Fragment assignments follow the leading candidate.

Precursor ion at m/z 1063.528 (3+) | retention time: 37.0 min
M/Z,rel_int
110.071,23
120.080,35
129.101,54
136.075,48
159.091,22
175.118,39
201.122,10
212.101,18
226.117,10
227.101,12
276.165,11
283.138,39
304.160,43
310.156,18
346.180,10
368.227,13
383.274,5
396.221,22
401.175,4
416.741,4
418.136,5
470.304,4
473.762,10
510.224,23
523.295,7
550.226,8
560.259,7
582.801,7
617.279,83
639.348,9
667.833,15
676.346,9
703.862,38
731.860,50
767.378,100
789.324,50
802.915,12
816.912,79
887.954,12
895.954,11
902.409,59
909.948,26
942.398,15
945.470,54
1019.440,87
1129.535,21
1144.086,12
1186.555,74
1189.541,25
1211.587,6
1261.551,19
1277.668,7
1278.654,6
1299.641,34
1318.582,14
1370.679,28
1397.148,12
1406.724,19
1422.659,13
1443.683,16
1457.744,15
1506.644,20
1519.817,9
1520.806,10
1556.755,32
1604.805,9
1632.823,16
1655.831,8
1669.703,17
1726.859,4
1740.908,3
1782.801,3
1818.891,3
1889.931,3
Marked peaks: 767.378 [b13²⁺] | 617.279 [y5] | 816.912 [b14²⁺] | 1186.555 [y11] | 902.409 [y8] | 945.470 [b16²⁺] | 789.324 [y7] | 731.860 [b12²⁺] | 175.118 [y1] | 283.138 [int(GPQ)] | 1299.641 [y12] | 1556.755 [y14] | 1370.679 [y13] | 909.948 [b15²⁺] | 110.071 [immonium H] | 159.091 [immonium W] | 1129.535 [y10] | 1632.823 [b14] | 667.833 [b11²⁺] | 1144.086 [b20²⁺] | 473.762 [b8²⁺] | 226.117 [int(PQ)] | 1655.831 [y15] | 560.259 [y4] | 523.295 [b9²⁺] | 383.274 [b3] | 418.136 [int(C(cam)EQ)] | 416.741 [b7²⁺] | 470.304 [b4] | 1726.859 [y16] | 1818.891 [b15] | 1889.931 [b16]
Peptide matches:
  LLRSPHQNVC(cam)EQAVWALGNIIGDGPQC(cam)R	high
Modifications: carbamidomethylation on C10 and carbamidomethylation on C27
Formula: C136H218N44O41S2
Bonds covered: 18 of 27
Taxon: Homo sapiens

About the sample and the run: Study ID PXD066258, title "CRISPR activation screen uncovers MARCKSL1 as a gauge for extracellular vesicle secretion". Sampled organism(s): Homo sapiens. Peptides were produced with trypsin as the protease. The experiment used HCD for fragmentation.